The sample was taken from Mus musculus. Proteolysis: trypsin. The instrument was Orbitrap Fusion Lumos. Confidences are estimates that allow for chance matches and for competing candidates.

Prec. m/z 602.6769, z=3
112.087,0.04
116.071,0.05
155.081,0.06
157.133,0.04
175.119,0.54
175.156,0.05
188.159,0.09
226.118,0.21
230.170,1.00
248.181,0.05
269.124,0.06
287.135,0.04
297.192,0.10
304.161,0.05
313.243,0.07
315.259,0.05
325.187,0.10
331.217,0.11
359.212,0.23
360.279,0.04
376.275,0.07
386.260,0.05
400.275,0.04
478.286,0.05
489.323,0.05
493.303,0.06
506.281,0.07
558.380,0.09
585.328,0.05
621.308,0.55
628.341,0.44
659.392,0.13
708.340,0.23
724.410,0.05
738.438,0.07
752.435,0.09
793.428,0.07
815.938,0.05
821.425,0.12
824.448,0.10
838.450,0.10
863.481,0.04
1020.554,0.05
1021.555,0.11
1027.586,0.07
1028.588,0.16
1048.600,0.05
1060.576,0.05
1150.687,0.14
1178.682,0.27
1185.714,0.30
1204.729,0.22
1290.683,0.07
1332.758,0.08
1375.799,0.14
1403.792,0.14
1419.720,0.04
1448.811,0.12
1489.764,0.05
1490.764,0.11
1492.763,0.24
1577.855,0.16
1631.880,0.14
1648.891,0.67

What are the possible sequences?
(+229.16)-EFN(+0.98)SIK(+229.16)PGAVER
Confidence: almost certain
Could also be: n/a

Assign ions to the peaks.
230.170 = tag ion, 621.308 = b3, 175.119 = y1, 628.341 = y6, 1185.714 = y9, 1178.682 = b6, 359.212 = b1, 708.340 = b4, 226.118 = internal-PGA, 1150.687 = a6, 1403.792 = b9, 1375.799 = a9, 821.425 = b5, 331.217 = a1, 325.187 = internal-PGAV, 558.380 = internal-SIK(+229.16), 1332.758 = b8, 506.281 = b2, 793.428 = a5, 493.303 = y7++, 724.410 = y11++, 304.161 = y2, 478.286 = a2, 287.135 = y2-NH3, 112.087 = R-NH3 immonium